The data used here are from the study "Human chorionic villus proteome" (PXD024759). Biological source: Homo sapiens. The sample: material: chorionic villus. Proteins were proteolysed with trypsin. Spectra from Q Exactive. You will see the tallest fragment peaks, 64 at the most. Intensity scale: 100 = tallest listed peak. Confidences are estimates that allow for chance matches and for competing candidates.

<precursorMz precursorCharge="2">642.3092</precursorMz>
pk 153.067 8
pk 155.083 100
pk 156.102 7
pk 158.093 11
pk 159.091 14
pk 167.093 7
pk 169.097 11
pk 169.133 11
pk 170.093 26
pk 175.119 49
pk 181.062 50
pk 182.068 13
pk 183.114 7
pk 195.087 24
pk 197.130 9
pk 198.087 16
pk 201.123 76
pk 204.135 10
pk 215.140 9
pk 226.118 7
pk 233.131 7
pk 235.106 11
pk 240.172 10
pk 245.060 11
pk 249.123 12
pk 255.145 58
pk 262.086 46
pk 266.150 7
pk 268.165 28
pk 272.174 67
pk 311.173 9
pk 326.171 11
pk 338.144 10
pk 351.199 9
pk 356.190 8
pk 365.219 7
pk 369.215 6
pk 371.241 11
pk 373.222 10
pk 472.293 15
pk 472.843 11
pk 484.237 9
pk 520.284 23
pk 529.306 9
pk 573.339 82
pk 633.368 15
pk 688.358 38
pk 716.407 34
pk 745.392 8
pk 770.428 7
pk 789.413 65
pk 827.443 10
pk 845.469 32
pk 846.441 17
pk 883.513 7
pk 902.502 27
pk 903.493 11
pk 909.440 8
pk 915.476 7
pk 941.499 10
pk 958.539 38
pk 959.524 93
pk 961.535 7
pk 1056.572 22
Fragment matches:
175.119	y1+
272.174	y2+
373.222	y3+
520.284	y4+
633.368	y5+
909.440	y7+
262.086	b2+
158.093	y1-NH3+
255.145	y2-NH3+
356.190	y3-NH3+
716.407	y6-CH4SO+
958.539	y8-CH4SO+
198.087	b2-CH4SO+
245.060	b2-NH3+
311.173	b3-CH4SO+
Likeliest peptide: NM(ox)LEM(ox)IFTPR
Certainty: very strong
Lower-ranked matches: none found
PTMs: oxidation on M2 and oxidation on M5 | Chemical formula: C55H90N14O17S2 | Mass error: -0.9 ppm | Intensity explained: 29% | Backbone bonds with an ion: 7 of 9 | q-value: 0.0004 | Measured neutral mass: 1282.604 Da | Residues whose order the peaks leave open: N1-M2, E4-M5
Looks chimeric with: DIPGLTDTTVPR, charge 2, m/z 642.84; its peaks: b3+ 326.171, y3+ 371.241, y5+ 573.339, y6+ 688.358, y7+ 789.413, y10+ 1056.572